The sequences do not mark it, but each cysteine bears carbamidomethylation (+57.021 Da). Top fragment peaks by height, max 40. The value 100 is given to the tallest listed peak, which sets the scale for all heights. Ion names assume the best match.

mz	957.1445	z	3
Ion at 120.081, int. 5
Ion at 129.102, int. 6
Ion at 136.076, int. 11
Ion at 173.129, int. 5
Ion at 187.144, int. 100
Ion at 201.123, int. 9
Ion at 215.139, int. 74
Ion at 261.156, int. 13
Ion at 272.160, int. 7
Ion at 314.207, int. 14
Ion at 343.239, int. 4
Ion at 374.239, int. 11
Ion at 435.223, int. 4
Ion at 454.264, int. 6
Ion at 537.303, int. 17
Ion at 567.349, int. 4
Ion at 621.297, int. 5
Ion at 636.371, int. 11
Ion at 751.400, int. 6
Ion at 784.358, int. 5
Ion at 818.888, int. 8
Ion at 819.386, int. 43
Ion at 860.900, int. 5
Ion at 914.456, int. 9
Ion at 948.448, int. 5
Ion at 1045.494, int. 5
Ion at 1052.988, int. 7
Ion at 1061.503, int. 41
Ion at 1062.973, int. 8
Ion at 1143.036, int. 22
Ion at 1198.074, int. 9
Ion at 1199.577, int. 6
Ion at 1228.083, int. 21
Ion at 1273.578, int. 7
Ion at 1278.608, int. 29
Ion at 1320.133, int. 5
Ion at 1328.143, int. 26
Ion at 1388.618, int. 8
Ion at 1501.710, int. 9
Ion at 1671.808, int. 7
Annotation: {"y2+": 261.156, "y3+": 374.239, "y4+": 537.303, "y5+": 636.371, "y6+": 751.400, "y7+": 914.456, "y8+": 1045.494, "y10+": 1273.578, "y11+": 1388.618, "y12+": 1501.710, "y14+": 1671.808, "y16++": 948.448, "y18++": 1061.503, "y19++": 1143.036, "y20++": 1199.577, "y21++": 1228.083, "y22++": 1278.608, "y23++": 1328.143, "b2+": 215.139, "b3+": 314.207, "y1-H2O+": 129.102, "y18-NH3++": 1052.988, "b5-H2O+": 454.264, "b6-H2O+": 567.349, "a2+": 187.144, "int VT-CO": 173.129, "int VT": 201.123, "int TGL": 272.160, "int TGLY": 435.223, "int PESHGI": 621.297, "immonium Y": 136.076}
Best candidate: TIVTGLYPESHGIIDNNMYDVYLNK - very high, 99%
Molecular formula: C129H197N31O41S
Calculated monoisotopic mass: 2868.4004 Da
Error: +3.9 ppm
Intensity explained: 85%
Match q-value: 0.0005
Protein match: Ectonucleotide pyrophosphatase/phosphodiesterase family member 3 (Enpp3, P97675)
Location: 212-236
Precursor neutral mass: 2868.412 Da

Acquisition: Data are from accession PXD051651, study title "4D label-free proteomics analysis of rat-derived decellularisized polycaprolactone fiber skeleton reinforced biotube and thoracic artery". This one is from Rattus norvegicus. Sample details: material: decellularized polycaprolactone fiber reinforced biotube. Protease for the digest: trypsin. Fragment spectra were generated by HCD and measured on Orbitrap Fusion.